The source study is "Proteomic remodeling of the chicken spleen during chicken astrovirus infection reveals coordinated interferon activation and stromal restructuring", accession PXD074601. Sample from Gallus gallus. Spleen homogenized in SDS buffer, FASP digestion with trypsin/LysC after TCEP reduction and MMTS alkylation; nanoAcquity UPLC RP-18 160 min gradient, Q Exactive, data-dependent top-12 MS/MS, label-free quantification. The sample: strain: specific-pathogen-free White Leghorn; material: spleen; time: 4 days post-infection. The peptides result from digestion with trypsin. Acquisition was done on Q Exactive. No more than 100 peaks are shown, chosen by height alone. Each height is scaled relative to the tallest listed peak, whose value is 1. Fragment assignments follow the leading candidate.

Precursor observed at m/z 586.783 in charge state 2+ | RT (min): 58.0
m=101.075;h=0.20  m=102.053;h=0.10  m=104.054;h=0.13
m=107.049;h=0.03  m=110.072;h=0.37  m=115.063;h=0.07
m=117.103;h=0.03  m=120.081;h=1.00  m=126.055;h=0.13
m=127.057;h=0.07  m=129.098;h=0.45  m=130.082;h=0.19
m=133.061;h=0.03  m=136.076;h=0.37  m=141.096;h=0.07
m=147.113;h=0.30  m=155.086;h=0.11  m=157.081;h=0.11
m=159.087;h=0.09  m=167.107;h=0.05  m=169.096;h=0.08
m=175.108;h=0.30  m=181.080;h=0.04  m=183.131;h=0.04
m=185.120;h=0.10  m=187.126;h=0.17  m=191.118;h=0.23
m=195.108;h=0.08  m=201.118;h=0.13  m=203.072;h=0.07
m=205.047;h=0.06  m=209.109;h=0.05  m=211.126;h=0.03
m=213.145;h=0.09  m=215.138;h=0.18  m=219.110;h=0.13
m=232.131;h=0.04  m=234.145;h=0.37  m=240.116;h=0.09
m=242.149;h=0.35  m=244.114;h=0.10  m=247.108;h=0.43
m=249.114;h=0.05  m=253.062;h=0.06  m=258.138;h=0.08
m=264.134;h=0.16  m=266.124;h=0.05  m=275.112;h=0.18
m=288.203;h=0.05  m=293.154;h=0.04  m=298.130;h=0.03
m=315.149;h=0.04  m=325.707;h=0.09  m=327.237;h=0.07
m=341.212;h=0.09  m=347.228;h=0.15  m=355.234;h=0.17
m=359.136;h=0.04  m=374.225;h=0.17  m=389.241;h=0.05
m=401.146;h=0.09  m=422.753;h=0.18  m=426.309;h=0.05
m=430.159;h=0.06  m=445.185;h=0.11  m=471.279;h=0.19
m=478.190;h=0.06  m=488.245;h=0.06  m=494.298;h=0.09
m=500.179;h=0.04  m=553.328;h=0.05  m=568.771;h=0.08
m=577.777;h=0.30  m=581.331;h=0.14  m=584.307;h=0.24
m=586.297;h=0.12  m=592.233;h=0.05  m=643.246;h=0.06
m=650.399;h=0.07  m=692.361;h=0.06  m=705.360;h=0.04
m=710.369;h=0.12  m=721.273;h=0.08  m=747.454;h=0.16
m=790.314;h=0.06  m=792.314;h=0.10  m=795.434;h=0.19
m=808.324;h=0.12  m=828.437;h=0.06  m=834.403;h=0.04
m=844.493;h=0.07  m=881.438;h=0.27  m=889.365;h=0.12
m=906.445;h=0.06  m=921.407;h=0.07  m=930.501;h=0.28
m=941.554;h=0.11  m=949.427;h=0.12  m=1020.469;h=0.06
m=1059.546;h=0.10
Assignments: 120.081 (imm. F), 136.076 (imm. Y), 147.113 (y1), 234.145 (y2), 264.134 (a2), 347.228 (y3), 445.185 (b4-H2O), 478.190 (int NESF), 494.298 (y4), 577.777 (precursor-H2O^2), 581.331 (y5), 592.233 (b5), 692.361 (y6-H2O), 710.369 (y6), 808.324 (b7-H2O), 881.438 (y8), 921.407 (b8-H2O)
Top hit: QYGNESFLSK
Est. probability: 0.99
Modifications: none | Share of listed intensity explained: 29% | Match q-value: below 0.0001 | Protein match: T-complex protein 1 subunit theta (CCT8, Q6EE31) | Species: Gallus gallus | Precursor neutral mass: 1171.551 Da